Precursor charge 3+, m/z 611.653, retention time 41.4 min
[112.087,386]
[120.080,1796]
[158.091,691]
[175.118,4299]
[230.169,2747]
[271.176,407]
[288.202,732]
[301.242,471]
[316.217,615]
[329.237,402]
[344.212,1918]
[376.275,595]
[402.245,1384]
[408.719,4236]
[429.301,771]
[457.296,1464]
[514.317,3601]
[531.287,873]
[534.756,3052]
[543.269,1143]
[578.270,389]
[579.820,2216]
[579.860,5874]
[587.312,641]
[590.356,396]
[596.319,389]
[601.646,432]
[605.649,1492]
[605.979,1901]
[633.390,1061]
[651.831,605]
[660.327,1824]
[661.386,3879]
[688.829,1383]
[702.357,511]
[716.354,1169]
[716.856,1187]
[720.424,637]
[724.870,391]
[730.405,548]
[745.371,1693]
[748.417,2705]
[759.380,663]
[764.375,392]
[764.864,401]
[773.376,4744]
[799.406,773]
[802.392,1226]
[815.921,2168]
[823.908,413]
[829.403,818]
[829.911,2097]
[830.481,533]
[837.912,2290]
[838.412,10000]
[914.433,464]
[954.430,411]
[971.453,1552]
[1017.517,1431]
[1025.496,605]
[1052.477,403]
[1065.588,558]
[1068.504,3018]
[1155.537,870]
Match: [+229.1629]-NLGFSPGDREENIR [99%]
Calculated monoisotopic mass: 1831.9380 Da
Share of listed intensity explained: 68%
Bonds covered: 11 of 13
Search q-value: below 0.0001
Source protein: 3'-phosphoadenosine 5'-phosphosulfate synthase 2 (PAPSS2, A0ABI7WD07)
Protein's organism: Felis catus
Stretches of unproven order: P6-D8
Annotated peaks:
[112.087,386] imm. R-NH3
[120.080,1796] imm. F
[158.091,691] y1-NH3
[175.118,4299] y1
[230.169,2747] whole tag
[271.176,407] y2-NH3
[288.202,732] y2
[301.242,471] ?
[316.217,615] a1
[329.237,402] ?
[344.212,1918] b1
[376.275,595] ?
[402.245,1384] y3
[408.719,4236] y6++
[429.301,771] a2
[457.296,1464] b2
[514.317,3601] b3
[531.287,873] y4
[534.756,3052] y9-NH3++
[543.269,1143] y9++
[578.270,389] y10-NH3++
[579.820,2216] ?
[579.860,5874] ?
[587.312,641] b9++
[590.356,396] ?
[596.319,389] ?
[601.646,432] ?
[605.649,1492] p-H2O+++
[605.979,1901] p-NH3+++
[633.390,1061] a4
[651.831,605] b10++
[660.327,1824] y5
[661.386,3879] b4
[688.829,1383] y12++
[702.357,511] ?
[716.354,1169] b11++
[716.856,1187] b11++ iso1
[720.424,637] a5
[724.870,391] ?
[730.405,548] b5-H2O
[745.371,1693] y13++
[748.417,2705] b5
[759.380,663] ?
[764.375,392] b12-H2O++
[764.864,401] b12-NH3++
[773.376,4744] b12++
[799.406,773] y6-NH3
[802.392,1226] ?
[815.921,2168] ?
[823.908,413] ?
[829.403,818] ?
[829.911,2097] b13++
[830.481,533] ?
[837.912,2290] ?
[838.412,10000] ?
[914.433,464] y7-NH3
[954.430,411] ?
[971.453,1552] y8-NH3
[1017.517,1431] b8
[1025.496,605] ?
[1052.477,403] ?
[1065.588,558] ?
[1068.504,3018] y9-NH3
[1155.537,870] y10-NH3

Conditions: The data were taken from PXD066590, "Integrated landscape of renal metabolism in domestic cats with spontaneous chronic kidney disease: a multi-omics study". The specimen is from Felis catus. Sample conditions: material: kidney cortex. Protein digestion was performed with trypsin. Mass spectrometer used: Orbitrap Fusion Lumos.